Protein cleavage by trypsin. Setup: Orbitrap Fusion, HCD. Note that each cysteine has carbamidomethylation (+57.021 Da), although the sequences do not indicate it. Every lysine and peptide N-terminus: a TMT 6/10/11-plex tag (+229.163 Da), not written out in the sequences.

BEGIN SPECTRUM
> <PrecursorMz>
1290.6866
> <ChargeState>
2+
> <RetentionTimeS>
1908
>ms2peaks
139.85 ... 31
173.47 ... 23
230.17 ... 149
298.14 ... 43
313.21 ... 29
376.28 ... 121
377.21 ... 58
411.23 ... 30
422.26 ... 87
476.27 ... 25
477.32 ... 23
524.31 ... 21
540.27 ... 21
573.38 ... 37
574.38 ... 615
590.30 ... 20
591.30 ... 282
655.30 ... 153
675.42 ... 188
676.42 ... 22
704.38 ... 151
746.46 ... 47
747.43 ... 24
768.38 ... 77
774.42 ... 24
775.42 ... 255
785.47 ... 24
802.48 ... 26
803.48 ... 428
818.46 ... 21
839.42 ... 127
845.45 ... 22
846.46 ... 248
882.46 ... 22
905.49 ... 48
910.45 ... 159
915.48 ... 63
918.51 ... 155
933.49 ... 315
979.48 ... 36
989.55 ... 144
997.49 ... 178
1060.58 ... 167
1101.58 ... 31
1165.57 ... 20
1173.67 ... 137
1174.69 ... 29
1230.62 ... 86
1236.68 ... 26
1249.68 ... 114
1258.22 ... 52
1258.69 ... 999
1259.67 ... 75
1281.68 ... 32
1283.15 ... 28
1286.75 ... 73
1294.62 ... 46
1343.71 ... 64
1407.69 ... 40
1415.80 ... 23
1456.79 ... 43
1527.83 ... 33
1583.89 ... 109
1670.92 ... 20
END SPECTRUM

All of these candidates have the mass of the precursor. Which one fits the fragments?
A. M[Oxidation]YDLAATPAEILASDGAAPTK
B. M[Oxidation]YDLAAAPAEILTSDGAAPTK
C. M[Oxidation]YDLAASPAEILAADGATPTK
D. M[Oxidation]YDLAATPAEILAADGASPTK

C, sequence M[Oxidation]YDLAASPAEILAADGATPTK.

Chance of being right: 99%
Assignments: 230.17 [tag ion] | 298.14 [int(PAE)] | 376.28 [y1] | 377.21 [b1] | 411.23 [int(PAEI)] | 476.27 [b2-CH4SO] | 477.32 [y2] | 524.31 [int(PAEIL)] | 540.27 [b2] | 574.38 [y3] | 591.30 [b3-CH4SO] | 655.30 [b3] | 675.42 [y4] | 704.38 [b4-CH4SO] | 746.46 [y5] | 768.38 [b4] | 775.42 [b5-CH4SO] | 785.47 [y6-H2O] | 803.48 [y6] | 839.42 [b5] | 846.46 [b6-CH4SO] | 882.46 [a6] | 910.45 [b6] | 918.51 [y7] | 933.49 [b7-CH4SO] | 979.48 [b7-H2O] | 989.55 [y8] | 997.49 [b7] | 1060.58 [y9] | 1101.58 [b9-CH4SO] | 1165.57 [b9] | 1173.67 [y10] | 1230.62 [b10-CH4SO] | 1258.69 [precursor-CH4SO^2] | 1281.68 [precursor-H2O^2] | 1286.75 [y11] | 1294.62 [b10] | 1343.71 [b11-CH4SO] | 1407.69 [b11] | 1415.80 [y12] | 1456.79 [b12-CH4SO] | 1527.83 [b13-CH4SO] | 1583.89 [y14] | 1670.92 [y15]